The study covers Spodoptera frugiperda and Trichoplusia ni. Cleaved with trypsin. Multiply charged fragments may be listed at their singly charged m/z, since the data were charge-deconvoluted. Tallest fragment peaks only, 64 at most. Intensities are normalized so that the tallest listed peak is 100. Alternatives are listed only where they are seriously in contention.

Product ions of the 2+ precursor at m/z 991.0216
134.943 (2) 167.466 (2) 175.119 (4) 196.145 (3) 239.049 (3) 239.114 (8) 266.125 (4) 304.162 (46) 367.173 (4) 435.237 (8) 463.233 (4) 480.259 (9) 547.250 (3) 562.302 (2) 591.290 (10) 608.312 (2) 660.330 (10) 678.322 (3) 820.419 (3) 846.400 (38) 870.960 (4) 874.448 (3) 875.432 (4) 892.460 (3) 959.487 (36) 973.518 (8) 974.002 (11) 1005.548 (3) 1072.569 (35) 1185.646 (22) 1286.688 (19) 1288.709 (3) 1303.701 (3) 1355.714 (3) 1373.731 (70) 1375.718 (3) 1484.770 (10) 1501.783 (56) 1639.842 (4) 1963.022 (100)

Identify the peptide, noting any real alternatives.
1. QLTHQSTLLLGELAGDER | high, 99%

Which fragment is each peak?
y13 1373.731
y14 1501.783
y2 304.162
y8 846.400
y9 959.487
y10 1072.569
y11 1185.646
y12 1286.688
y14-NH3 1484.770
y6 660.330
b5-NH3 591.290
b4 480.259
int. TH 239.114
int. HQ 266.125
y1 175.119
b4-NH3 463.233
int. THQ 367.173
b9-NH3 1005.548
b12-H2O 1303.701
y5 547.250
y13-H2O 1355.714
b6-NH3 678.322
b8-NH3 892.460
b5 608.312

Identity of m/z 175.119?
The ion y1 gives the peak at m/z 175.119; it corresponds to the last residue (R), charge 1+.